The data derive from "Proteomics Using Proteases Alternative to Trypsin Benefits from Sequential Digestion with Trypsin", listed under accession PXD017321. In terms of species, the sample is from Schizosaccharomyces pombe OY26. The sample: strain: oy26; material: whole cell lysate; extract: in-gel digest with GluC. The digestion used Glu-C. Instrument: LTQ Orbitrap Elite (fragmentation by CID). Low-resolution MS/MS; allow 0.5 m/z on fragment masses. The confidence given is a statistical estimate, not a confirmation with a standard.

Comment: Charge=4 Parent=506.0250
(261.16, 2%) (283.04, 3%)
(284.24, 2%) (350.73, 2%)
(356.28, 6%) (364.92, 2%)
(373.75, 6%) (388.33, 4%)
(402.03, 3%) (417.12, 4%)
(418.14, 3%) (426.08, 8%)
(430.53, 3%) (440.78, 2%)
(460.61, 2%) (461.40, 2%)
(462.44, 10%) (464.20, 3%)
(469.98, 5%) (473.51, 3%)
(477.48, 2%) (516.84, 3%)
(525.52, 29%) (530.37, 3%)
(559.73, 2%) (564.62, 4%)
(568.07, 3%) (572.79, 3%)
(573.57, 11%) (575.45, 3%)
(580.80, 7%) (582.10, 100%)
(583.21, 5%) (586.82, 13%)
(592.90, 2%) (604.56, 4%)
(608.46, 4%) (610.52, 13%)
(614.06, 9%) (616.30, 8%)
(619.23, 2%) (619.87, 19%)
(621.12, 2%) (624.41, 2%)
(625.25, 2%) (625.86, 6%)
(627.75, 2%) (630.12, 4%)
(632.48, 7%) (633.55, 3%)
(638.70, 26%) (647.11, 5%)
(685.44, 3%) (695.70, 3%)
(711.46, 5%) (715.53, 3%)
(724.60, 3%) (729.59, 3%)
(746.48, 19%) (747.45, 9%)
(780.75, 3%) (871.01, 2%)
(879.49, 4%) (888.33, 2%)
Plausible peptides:
#1 GLKHDANNAQLLNGLKSVE	99%
Modifications: none
Chemical formula: C86H145N27O29
Theoretical neutral mass: 2020.0702 Da
Precursor mass error: +0.4 ppm
Share of listed intensity explained: 47%
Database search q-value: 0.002
Precursor neutral mass: 2020.071 Da
Order not fixed by the main ion series: G1-Q10, K16-E19
Annotation:
462.44: y4+
525.52: b10++
575.45: y5+
582.10: b11++
632.48: y6+
633.55: y6+ isotope
638.70: b12++
746.48: y7+
747.45: y7+ isotope